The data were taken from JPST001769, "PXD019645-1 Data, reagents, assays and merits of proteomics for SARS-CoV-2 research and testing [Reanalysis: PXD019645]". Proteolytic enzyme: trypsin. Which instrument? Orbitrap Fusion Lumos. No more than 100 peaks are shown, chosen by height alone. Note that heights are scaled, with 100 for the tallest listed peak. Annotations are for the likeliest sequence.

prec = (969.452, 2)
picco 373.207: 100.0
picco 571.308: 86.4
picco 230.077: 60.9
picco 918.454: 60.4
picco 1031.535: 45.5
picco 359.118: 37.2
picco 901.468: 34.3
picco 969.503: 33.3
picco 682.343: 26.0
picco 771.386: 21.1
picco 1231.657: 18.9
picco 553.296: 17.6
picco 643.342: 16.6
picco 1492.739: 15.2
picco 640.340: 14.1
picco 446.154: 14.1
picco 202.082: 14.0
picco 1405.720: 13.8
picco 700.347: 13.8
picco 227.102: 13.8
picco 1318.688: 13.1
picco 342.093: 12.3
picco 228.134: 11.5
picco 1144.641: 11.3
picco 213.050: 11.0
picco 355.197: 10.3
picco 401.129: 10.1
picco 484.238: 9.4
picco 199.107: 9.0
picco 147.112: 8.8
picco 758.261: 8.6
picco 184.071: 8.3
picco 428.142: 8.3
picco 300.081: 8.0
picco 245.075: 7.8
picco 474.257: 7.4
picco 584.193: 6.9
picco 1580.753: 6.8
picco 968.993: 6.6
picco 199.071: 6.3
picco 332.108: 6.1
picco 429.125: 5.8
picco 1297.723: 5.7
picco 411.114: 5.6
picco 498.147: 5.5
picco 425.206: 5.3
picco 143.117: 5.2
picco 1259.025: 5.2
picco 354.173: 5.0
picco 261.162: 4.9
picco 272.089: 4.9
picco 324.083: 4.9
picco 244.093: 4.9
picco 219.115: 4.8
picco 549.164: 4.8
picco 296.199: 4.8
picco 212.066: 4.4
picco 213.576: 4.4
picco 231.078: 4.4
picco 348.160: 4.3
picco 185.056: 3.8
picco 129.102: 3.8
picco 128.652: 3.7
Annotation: 147.112: y(1) +K | 373.207: y(3) +PE | 474.257: y(4) +T | 571.308: y(5) +P | 700.347: y(6) +E | 771.386: y(7) +A | 918.454: y(8) +F | 1031.535: y(9) +I | 1231.657: y(11) +SI | 1318.688: y(12) +S | 1405.720: y(13) +S | 1492.739: y(14) +S | 230.077: b(2) +ND | 359.118: b(3) +E | 446.154: b(4) +S | 129.102: y(1)-H2O | 355.197: y(3)-H2O | 553.296: y(5)-H2O | 682.343: y(6)-H2O | 212.066: b(2)-H2O | 213.050: b(2)-NH3 | 342.093: b(3)-NH3 | 428.142: b(4)-H2O | 429.125: b(4)-NH3 | 202.082: a(2) | 199.107: int(PT) | 227.102: int(EP) | 245.075: int(DE) | 261.162: int(IF) | 332.108: int(DES) | 231.078: b(2) 13C
Leading candidate: NDESSSSSIIFAEPTPEK, 0.99
Theoretical neutral mass: 1936.8902 Da
Share of listed intensity explained: 71%
Bond coverage: 14 of 17
Precursor neutral mass: 1936.889 Da